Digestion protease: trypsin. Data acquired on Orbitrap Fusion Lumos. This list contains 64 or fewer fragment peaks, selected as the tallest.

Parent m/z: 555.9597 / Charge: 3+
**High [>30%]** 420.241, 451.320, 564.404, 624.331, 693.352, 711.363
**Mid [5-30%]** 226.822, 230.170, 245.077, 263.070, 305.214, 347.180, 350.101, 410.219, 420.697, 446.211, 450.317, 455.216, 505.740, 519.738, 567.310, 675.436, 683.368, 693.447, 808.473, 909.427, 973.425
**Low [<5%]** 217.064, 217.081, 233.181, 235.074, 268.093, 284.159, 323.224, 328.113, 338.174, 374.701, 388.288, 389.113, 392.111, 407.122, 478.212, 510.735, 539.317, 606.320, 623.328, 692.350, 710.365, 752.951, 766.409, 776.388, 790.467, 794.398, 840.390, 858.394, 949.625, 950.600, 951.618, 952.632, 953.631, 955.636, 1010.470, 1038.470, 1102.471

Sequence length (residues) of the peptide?
9 residues long.

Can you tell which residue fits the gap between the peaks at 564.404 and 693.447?
Delta = 129.043; match: glutamate (E) (residue mass 129.043).

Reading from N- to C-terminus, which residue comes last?
Lysine (K)

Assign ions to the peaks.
[(451.320, "y1"), (564.404, "y2"), (624.331, "b3"), (693.352, "b4-H2O"), (711.363, "b4"), (420.241, "b1"), (567.310, "b2"), (263.070, "internal M[Oxidation]D"), (808.473, "y4"), (683.368, "a4"), (693.447, "y3"), (909.427, "b6-CH4SO"), (245.077, "internal DE"), (305.214, "cleaved tag"), (675.436, "y3-H2O"), (973.425, "b6"), (350.101, "internal SM[Oxidation]D"), (539.317, "a2"), (858.394, "b5"), (1038.470, "b7-CH4SO"), (392.111, "internal M[Oxidation]DE"), (1102.471, "b7"), (235.074, "internal SM[Oxidation]"), (217.064, "internal SM[Oxidation]-H2O"), (794.398, "b5-CH4SO"), (217.081, "internal DE-CO"), (407.122, "internal GSM[Oxidation]D"), (840.390, "b5-H2O"), (606.320, "b3-H2O"), (790.467, "y4-H2O")]

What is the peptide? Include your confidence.
[TMTpro]-DFGSM[Oxidation]DELK[TMTpro] (prob. 0.99)

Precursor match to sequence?
theoretical_mz=555.9598; error=-0.2 ppm.

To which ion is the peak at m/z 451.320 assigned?
For m/z 451.320, the assignment is y1: the last residue (K), charge 1+.

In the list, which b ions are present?
b1, b2, b3, b4, b5, b6 and b7.